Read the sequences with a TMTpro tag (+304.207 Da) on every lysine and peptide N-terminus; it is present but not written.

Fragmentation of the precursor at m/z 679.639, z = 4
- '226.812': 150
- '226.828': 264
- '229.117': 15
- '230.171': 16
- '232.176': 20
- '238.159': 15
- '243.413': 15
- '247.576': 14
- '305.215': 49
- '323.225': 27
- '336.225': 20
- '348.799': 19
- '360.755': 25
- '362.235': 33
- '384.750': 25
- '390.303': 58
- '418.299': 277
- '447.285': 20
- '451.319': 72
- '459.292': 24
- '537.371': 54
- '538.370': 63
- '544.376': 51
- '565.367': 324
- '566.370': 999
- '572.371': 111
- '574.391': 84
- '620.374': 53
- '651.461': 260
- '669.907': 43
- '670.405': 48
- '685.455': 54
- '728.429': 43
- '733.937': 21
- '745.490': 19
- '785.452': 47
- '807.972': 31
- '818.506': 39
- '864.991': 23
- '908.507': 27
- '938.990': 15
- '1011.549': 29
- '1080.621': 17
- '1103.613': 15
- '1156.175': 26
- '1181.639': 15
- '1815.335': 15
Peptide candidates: {"GPILTDSGGFQVFSLGDIRK": "90%"}
Formula: C111[13C]14H201N27[15N]4O35; Share of listed intensity explained: 17%; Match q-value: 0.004; Residues the ladder does not order: T5-F10, F13-D17, I18-R19
Assignments: 305.215 -> whole tag; 360.755 -> y3^2; 362.235 -> b1; 451.319 -> y1; 459.292 -> b2; 544.376 -> a3; 572.371 -> b3; 620.374 -> y8^2; 669.907 -> y9^2; 670.405 -> y9^2 iso1; 685.455 -> b4; 733.937 -> y10^2; 818.506 -> y4-NH3

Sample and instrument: The digestion used trypsin. The instrument used was Orbitrap Fusion Lumos.